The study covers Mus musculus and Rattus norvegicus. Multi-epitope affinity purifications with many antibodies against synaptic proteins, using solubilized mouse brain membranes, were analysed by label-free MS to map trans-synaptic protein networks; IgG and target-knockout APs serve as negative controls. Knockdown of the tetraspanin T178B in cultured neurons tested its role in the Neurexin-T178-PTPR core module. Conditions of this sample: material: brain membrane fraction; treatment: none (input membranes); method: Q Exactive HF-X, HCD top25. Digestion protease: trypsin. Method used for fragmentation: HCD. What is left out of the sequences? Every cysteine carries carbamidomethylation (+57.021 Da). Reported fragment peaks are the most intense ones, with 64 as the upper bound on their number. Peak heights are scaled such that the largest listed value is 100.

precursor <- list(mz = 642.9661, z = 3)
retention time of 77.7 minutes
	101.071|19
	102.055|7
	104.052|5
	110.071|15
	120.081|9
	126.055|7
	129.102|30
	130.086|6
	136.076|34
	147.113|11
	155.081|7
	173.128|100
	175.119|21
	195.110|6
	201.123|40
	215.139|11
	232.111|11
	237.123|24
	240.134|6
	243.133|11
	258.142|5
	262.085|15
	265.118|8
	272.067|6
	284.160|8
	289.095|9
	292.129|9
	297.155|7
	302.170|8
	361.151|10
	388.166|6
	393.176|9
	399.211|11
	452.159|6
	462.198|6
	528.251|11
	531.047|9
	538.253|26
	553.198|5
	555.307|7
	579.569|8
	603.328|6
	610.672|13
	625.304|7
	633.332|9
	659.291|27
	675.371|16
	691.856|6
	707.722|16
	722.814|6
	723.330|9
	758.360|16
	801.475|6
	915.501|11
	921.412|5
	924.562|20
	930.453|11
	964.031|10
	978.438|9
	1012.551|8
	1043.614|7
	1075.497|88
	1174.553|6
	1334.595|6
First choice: TVTYQCVPGYVMESHR (0.99)
Molecular formula: C83H127N23O26S2 | Error: +0.0 ppm | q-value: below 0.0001 | Protein's organism: Mus musculus | Order not fixed by the main ion series: T1-V2, Y4-Q5, G9-Y10, S14-H15
Peak annotations: 101.071 is imm Q, 102.055 is imm E, 104.052 is imm M, 110.071 is imm H, 136.076 is imm Y, 155.081 is int(PG), 173.128 is a2, 175.119 is y1, 201.123 is b2, 237.123 is int(TY-CO), 265.118 is int(TY), 284.160 is b3-H2O, 289.095 is int(QC), 292.129 is int(YQ), 302.170 is b3, 388.166 is int(QCV), 393.176 is int(TYQ), 399.211 is y3, 452.159 is int(YQC), 528.251 is y4, 538.253 is y9 2+, 553.198 is int(TYQC), 659.291 is y5, 758.360 is y6, 978.438 is y8, 1075.497 is y9, 1174.553 is y10, 1334.595 is y11